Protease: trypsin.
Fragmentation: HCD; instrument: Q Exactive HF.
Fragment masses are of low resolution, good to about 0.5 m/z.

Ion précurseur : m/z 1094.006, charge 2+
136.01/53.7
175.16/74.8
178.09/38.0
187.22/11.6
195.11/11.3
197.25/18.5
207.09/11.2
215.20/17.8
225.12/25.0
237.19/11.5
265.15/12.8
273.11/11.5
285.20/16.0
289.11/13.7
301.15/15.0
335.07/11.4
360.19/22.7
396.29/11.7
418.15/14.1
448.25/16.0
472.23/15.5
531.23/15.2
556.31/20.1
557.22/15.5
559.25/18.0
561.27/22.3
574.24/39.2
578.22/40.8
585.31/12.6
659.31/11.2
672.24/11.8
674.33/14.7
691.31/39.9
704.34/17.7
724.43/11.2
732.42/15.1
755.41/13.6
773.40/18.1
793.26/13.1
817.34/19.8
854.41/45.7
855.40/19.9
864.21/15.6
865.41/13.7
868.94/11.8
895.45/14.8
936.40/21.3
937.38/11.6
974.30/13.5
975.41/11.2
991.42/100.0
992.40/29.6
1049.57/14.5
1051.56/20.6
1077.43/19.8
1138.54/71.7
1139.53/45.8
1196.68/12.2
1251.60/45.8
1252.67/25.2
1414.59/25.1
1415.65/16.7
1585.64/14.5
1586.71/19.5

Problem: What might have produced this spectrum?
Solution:
1. LTYSHGNYLFHYIC(+57.02)QDR: 99%

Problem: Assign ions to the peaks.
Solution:
y1 175.16
y3 418.15
y4 578.22
y5 691.31
y6 854.41
y7 991.42
y8 1138.54
y9 1251.60
y10 1414.59
y12 1585.64
b2 215.20
b6 659.31
b7 773.40
b8 936.40
b9 1049.57
b10 1196.68
y2-17 273.11
y5-17 674.33
b2-18 197.25
b3-18 360.19
b4-17 448.25
b5-17 585.31
b7-18 755.41
a2 187.22
a5 574.24
Imm-Y 136.01
y6 isotope 855.40
b8 isotope 937.38
y7 isotope 992.40
y8 isotope 1139.53
y9 isotope 1252.67
y10 isotope 1415.65

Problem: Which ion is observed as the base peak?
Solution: mz=991.42; ion=y7; description=the last 7 residues (HYICQDR), charge 1+

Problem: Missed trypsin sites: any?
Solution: Zero.

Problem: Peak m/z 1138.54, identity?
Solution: Ion: y8. m/z: 1138.54. Corresponds to the last 8 residues (FHYICQDR), charge 1+.